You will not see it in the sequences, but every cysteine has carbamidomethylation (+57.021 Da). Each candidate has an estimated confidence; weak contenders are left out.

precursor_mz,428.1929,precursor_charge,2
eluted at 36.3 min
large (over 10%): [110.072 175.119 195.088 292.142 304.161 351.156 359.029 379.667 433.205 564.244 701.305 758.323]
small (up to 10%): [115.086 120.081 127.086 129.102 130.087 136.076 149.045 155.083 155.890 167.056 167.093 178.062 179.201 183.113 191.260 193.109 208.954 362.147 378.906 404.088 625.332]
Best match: PGHMEER [very high, 99%]
Modifications: none
Monoisotopic mass: 854.3705 Da
Mass error: +0.9 ppm
Intensity explained: 76%
Bonds covered: 6 of 6
Protein: Serpin B13 (SERPINB13, Q9UIV8)
Taxon: Homo sapiens
Observed mass: 854.371 Da
Interpreted peaks:
ion	m/z
immonium H	110.072
a2+	127.086
b2+	155.083
internal GH-CO	167.093
y1+	175.119
internal GH	195.088
b3+	292.142
y2+	304.161
y5++	351.156
y6++	379.667
y3+	433.205
y4+	564.244
y5+	701.305
y6+	758.323

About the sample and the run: In terms of species, the sample is from Homo sapiens. How were the ions fragmented? By HCD.